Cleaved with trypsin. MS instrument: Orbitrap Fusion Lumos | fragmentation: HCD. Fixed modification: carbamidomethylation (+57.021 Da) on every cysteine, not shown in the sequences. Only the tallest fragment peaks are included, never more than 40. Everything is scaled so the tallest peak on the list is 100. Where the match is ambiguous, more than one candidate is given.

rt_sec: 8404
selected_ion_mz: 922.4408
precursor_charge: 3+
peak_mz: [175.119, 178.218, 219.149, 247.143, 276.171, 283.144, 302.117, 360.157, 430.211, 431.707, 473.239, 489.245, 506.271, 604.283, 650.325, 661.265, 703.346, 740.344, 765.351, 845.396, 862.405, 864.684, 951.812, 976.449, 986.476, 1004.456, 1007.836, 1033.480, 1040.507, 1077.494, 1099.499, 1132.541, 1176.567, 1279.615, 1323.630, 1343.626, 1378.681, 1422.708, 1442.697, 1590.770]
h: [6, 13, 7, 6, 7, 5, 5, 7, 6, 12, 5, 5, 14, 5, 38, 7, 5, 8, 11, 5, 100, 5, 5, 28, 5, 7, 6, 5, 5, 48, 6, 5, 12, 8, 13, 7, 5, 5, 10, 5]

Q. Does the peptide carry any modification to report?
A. Yes, report oxidation on M6.

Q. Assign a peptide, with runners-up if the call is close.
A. YFKPGM(+15.99)PFDLMVFVTNPDGSPAYR (prob. 98%)

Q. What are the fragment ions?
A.
175.119: y1+
219.149: internal VF-CO
247.143: internal VF
276.171: internal FK
283.144: a2+
302.117: internal PGM(+15.99)
360.157: internal PFD
430.211: internal KPGM(+15.99)
431.707: y8++
473.239: internal PFDL
489.245: y4-NH3+
506.271: y4+
604.283: internal PFDLM
650.325: y6+
661.265: internal PGM(+15.99)PFD
703.346: y13-NH3++
740.344: b6+
765.351: y7+
862.405: y8+
976.449: y9+
1077.494: y10+
1099.499: b9+
1176.567: y11+
1279.615: b11-CH4SO+
1323.630: y12+
1343.626: b11+
1378.681: b12-CH4SO+
1422.708: y13+
1442.697: b12+

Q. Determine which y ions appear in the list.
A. y1, y4, y6, y7, y8, y9, y10, y11, y12 and y13.

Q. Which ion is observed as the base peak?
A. For m/z 862.405, the assignment is y8+: the last 8 residues (PDGSPAYR), charge 1+.